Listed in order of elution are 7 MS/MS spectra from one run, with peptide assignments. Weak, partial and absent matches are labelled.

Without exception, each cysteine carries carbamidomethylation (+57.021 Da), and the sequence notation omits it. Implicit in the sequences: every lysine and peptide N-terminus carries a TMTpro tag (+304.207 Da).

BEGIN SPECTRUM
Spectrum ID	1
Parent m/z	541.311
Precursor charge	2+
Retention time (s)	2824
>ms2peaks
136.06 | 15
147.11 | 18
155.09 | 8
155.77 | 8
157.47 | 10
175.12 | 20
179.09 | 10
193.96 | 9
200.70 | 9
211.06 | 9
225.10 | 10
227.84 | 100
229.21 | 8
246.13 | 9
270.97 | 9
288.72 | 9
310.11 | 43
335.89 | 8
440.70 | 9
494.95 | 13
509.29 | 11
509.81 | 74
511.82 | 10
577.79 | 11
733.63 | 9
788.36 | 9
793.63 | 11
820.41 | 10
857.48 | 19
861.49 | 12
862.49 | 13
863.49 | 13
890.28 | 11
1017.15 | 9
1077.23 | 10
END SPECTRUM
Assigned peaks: -
Peptide: no confident match

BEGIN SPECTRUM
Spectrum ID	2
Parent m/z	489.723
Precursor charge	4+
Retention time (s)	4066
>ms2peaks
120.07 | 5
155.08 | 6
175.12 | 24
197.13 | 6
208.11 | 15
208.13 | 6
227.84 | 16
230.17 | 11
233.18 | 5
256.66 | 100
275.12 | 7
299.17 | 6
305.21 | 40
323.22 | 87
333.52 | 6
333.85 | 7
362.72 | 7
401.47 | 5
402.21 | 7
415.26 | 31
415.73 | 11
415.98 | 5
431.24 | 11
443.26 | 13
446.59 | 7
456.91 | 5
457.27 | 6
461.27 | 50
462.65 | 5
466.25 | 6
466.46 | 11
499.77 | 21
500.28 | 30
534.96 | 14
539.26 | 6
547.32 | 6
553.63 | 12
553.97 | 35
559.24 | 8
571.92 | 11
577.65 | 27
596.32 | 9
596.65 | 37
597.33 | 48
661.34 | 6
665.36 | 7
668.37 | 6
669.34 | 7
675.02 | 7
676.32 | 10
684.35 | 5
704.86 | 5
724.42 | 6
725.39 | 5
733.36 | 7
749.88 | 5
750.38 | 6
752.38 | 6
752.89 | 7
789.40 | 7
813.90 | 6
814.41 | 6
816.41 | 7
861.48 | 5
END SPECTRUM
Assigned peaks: -
Peptide: unassigned

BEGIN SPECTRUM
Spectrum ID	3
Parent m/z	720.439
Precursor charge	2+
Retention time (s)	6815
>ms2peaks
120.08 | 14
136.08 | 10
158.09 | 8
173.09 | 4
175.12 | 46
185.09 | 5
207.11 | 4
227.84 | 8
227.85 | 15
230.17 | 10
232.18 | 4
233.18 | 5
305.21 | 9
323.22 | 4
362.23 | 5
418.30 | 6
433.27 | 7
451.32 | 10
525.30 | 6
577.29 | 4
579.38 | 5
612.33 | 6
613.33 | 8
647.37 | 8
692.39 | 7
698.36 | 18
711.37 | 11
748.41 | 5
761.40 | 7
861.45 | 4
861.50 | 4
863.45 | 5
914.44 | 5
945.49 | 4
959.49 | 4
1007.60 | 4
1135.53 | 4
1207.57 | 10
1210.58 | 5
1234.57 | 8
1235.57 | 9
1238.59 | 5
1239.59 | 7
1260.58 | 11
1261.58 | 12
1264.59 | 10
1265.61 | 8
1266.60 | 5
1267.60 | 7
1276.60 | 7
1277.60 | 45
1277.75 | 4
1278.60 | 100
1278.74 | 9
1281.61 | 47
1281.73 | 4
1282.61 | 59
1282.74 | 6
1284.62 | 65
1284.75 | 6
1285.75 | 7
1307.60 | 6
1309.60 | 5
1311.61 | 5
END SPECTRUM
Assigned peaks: 451.32 = y1, 579.38 = y2, 1007.60 = y6, 433.27 = b1, 647.37 = b3, 748.41 = b4, 861.50 = b5, 305.21 = whole tag
Peptide: QVDTLQK (0.50)

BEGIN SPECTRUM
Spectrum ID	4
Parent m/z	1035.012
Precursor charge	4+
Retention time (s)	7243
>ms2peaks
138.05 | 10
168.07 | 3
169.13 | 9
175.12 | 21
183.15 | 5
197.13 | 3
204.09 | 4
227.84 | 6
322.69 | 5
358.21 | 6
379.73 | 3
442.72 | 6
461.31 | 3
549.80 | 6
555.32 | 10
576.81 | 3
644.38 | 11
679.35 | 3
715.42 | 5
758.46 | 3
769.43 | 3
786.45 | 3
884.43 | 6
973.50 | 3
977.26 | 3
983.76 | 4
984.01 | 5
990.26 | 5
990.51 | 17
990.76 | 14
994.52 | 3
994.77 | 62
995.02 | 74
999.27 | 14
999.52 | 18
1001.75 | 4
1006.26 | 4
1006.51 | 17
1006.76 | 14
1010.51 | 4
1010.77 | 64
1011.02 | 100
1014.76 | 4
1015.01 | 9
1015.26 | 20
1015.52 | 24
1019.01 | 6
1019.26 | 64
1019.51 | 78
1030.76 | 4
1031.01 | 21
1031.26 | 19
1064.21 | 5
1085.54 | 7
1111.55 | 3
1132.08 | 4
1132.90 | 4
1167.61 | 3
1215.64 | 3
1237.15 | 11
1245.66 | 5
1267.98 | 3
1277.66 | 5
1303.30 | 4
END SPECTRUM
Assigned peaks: 175.12 = y1, 555.32 = y5, 549.80 = y10++, 461.31 = b1, 884.43 = b5, 442.72 = b5++, 644.38 = b3-H3PO4, 322.69 = b3-H3PO4++, 715.42 = b4-H3PO4, 358.21 = b4-H3PO4++, 786.45 = b5-H3PO4, 1010.51 = parent-H3PO4++++, 1019.01 = parent-CH4SO++++, 1030.76 = parent-NH3++++
Peptide: RNS[+79.9663]AAPVENCTPLSSVSRPLQM[+15.9949]NETTANRPSPVR (0.60)

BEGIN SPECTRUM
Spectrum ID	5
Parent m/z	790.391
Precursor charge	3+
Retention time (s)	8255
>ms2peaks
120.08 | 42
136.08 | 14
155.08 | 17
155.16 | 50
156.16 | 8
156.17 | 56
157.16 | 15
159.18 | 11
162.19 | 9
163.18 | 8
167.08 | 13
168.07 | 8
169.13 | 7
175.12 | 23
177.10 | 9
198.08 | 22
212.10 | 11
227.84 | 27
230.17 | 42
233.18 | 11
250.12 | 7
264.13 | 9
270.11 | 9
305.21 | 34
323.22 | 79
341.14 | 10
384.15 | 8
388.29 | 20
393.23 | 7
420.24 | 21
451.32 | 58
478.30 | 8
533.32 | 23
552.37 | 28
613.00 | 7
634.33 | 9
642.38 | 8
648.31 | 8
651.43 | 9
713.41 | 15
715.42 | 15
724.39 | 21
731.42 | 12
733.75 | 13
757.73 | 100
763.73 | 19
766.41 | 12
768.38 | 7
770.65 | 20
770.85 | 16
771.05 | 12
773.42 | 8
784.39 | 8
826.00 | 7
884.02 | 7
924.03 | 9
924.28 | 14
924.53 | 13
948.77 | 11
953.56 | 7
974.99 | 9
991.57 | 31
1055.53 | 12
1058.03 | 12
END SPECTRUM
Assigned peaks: -
Peptide: not identified

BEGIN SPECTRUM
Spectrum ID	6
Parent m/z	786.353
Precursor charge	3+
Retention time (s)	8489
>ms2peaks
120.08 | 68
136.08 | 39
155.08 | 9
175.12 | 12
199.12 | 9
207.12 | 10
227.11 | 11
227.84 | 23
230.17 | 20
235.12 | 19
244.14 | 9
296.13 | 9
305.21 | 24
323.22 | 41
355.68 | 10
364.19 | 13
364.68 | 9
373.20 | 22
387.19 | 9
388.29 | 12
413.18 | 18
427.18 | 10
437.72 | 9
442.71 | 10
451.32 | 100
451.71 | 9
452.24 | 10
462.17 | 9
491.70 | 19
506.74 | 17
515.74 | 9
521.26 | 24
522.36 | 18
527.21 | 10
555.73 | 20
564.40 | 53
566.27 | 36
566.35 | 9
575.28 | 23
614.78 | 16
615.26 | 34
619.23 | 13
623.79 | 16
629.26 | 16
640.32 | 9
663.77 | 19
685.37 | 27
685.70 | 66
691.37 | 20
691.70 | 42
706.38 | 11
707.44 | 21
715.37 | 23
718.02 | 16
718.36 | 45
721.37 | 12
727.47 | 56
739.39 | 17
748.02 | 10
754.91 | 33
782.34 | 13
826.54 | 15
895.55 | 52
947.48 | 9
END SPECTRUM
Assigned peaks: -
Peptide: none found

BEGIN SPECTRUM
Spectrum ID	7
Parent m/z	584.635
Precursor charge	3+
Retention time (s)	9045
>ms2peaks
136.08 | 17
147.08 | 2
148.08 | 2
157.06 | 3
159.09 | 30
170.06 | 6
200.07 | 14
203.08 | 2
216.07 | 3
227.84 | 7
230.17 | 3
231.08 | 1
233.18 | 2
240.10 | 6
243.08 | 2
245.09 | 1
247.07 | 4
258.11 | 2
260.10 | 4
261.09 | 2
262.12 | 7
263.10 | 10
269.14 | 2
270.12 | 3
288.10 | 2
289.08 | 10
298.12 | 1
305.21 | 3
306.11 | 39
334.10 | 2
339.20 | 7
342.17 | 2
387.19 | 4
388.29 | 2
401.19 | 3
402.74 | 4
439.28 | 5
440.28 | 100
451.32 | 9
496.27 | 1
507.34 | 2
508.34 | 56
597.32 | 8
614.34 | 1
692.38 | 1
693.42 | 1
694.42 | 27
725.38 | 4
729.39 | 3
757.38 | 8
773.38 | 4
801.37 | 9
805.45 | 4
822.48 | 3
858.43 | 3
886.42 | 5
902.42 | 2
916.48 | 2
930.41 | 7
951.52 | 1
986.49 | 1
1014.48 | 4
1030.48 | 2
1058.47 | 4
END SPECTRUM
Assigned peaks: -
Peptide: no confident match

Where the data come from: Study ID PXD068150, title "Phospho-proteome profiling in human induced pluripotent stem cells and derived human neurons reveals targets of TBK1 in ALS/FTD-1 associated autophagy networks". Material from Homo sapiens was analysed. Sample conditions: method: TMTpro 18-plex, Orbitrap HCD MS2. The proteins underwent trypsin digestion. Fragmentation by HCD.